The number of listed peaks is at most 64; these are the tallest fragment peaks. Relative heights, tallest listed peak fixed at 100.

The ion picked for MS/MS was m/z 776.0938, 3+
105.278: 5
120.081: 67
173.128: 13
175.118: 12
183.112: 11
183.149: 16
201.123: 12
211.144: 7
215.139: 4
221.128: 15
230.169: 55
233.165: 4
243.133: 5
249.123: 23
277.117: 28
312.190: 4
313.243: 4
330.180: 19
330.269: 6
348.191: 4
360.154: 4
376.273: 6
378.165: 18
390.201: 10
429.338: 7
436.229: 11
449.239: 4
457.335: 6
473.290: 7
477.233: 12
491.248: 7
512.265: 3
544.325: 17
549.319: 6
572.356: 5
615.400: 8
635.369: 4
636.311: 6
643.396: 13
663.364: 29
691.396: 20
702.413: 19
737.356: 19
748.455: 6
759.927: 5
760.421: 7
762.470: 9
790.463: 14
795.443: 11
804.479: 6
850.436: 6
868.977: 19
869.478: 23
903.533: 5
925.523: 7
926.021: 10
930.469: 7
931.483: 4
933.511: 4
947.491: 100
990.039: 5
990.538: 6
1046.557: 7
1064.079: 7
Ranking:
* VTFELFADK[TMT6plex]VPITAENFR [almost certain]
Elemental formula: C106[13C]4H169N24[15N]O30
Calculated mass: 2325.2572 Da
Precursor mass error: +1.0 ppm
Matched intensity: 83%
Backbone bonds with an ion: 14 of 17
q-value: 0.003
Taxon: Gallus gallus
Precursor neutral mass: 2325.260 Da
Residues the ladder does not order: V1-T2, A14-E15, N16-F17
Explained peaks: 120.081 F immonium, 173.128 a2+, 175.118 y1+, 183.112 b2-H2O+, 183.149 internal-PI-CO, 201.123 b2+, 211.144 internal-PI, 215.139 internal-IT, 221.128 internal-TF-CO, 230.169 cleaved tag, 243.133 internal-EL, 249.123 internal-TF, 277.117 internal-FE, 312.190 internal-PIT, 330.180 b3-H2O+, 348.191 b3+, 360.154 internal-TFE-H2O, 378.165 internal-TFE, 390.201 internal-FEL, 429.338 internal-K[TMT6plex]V-CO, 436.229 y3+, 449.239 a4+, 457.335 internal-K[TMT6plex]V, 473.290 internal-DK[TMT6plex], 477.233 b4+, 491.248 internal-TFEL, 544.325 internal-ADK[TMT6plex], 572.356 internal-DK[TMT6plex]V, 636.311 y5+, 643.396 internal-ADK[TMT6plex]V, 691.396 internal-FADK[TMT6plex], 702.413 y10++, 737.356 y6+, 759.927 y11++, 795.443 y12++, 850.436 y7+, 868.977 y13++, 869.478 y13++ isotope, 925.523 y14++, 926.021 y14++ isotope, 930.469 y8-NH3+, 947.491 y8+, 990.039 y15++, 990.538 y15++ isotope, 1046.557 y9+

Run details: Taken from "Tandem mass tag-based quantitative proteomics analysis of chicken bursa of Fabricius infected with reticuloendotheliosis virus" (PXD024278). The sample material stems from Gallus gallus. Sample details: strain: specific-pathogen-free chicken; material: bursa of Fabricius; fraction: 5. The peptides result from digestion with trypsin. Run on Q Exactive Plus, fragmented with HCD.